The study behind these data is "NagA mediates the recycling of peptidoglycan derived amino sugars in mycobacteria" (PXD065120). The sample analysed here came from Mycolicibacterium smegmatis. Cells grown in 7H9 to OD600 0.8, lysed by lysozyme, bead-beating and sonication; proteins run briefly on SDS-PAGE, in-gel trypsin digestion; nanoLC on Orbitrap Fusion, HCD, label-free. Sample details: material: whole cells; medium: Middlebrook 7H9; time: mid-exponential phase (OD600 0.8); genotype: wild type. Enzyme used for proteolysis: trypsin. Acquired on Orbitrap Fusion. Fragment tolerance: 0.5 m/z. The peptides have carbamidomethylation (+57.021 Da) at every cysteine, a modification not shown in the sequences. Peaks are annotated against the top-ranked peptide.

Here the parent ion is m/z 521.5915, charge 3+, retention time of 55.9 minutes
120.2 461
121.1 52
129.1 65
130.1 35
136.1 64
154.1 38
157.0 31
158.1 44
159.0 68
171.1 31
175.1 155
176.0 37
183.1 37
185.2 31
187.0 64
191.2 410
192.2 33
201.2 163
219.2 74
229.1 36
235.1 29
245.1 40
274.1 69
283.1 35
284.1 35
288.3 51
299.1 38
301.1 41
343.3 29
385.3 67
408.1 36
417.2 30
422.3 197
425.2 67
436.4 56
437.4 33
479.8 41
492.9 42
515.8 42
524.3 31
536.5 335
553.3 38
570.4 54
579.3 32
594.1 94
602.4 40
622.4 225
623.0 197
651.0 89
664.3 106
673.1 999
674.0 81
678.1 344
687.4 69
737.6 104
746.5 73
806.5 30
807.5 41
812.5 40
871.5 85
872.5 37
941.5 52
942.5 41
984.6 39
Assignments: 175.1: y_1 +R, 425.2: y_3 +YS, 524.3: y_4 +V, 687.4: y_5 +Y, 422.3: y_6²⁺ +R, 479.8: y_7²⁺ +D, 536.5: y_8²⁺ +I, 594.1: y_9²⁺ +D, 622.4: y_10²⁺ +G, 673.1: y_11²⁺ +T, 746.5: y_12²⁺ +F, 219.2: b_2 +AF, 651.0: b_11²⁺, 737.6: y_12-H2O²⁺, 201.2: b_2-H2O, 191.2: a_2, 664.3: y_11-NH3²⁺ or y_11-H2O²⁺, 120.2: F immonium, 136.1: Y immonium
Possible sequences:
1. AFTGDIDRYVYSR (confident)
PTMs: none | Chemical formula: C70H103N19O22 | Calculated monoisotopic mass: 1561.7525 Da | Mass error: +0.1 ppm | Bonds covered: 12 of 12 | Protein: O-succinylhomoserine sulfhydrylase (metZ, I7FEA6) | Species: Mycolicibacterium smegmatis | Measured neutral mass: 1561.753 Da | Stretches of unproven order: none